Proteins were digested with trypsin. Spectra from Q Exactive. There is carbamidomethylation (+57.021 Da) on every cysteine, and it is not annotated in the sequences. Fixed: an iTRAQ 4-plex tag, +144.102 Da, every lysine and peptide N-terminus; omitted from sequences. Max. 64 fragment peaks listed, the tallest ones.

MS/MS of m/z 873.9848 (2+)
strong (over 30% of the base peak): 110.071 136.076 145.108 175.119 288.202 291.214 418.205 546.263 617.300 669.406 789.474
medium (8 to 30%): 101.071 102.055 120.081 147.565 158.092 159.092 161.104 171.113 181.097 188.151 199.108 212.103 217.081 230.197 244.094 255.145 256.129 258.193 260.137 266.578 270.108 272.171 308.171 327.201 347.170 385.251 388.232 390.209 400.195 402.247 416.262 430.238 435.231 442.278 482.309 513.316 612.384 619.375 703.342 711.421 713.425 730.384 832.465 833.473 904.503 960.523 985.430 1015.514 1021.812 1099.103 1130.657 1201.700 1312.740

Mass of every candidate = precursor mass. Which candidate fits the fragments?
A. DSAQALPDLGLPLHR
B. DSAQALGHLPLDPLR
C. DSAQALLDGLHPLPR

DSAQALLDGLHPLPR, choice C.

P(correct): 0.99
Fragment matches:
imm Q: 101.071
imm H: 110.071
cleaved tag: 145.108
y1-NH3: 158.092
internal-GL: 171.113
y1: 175.119
y2-NH3: 255.145
b1: 260.137
y2: 272.171
internal-GLH: 308.171
b2: 347.170
y3: 385.251
a3: 390.209
b3-H2O: 400.195
b3: 418.205
y4: 482.309
b4: 546.263
b5: 617.300
y5: 619.375
b6: 730.384
y7: 789.474
y8: 904.503
b9: 1015.514
y10: 1130.657
y11: 1201.700
y12-NH3: 1312.740